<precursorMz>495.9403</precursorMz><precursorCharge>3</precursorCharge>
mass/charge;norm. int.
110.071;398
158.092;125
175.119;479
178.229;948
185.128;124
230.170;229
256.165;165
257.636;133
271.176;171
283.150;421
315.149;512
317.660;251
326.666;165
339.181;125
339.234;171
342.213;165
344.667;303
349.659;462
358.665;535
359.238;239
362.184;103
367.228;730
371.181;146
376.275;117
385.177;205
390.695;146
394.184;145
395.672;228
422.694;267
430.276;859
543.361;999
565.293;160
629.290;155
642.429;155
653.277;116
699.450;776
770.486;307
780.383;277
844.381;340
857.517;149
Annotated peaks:
543.36 y5
430.28 y4
699.45 y7
367.23 b1
358.67 b4++
315.15 b3++
175.12 y1
349.66 b4-H2O++
110.07 Imm-H
844.38 b6
770.49 y8
780.38 b6-CH4SO
422.69 b6++
359.24 y3
230.17 whole tag
385.18 b5-H2O++
339.23 a1
271.18 y2-NH3
342.21 y3-NH3
256.17 int(LAA)
565.29 b3-CH4SO
642.43 y6
629.29 b3
857.52 y9
394.18 b5++
257.64 b2++
158.09 y1-NH3
185.13 int(LA)
Best hit: [TMT6plex]-HM[Oxidation]N[Deamidated]SAGVLAALR (0.99)
Mods: a TMT 6/10/11-plex tag on the N-terminus, oxidation on M2 and deamidation on N3
Calculated mass: 1484.7972 Da
Mass error: +1.2 ppm
Intensity explained: 75%
Backbone bonds with an ion: 10 of 11
Organism: Rattus norvegicus
Precursor neutral mass: 1484.799 Da
Residues the ladder does not order: A10-L11

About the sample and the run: Sample source (organism): Rattus norvegicus. The proteins had been digested by trypsin. Acquisition details: instrument Q Exactive, fragmentation HCD.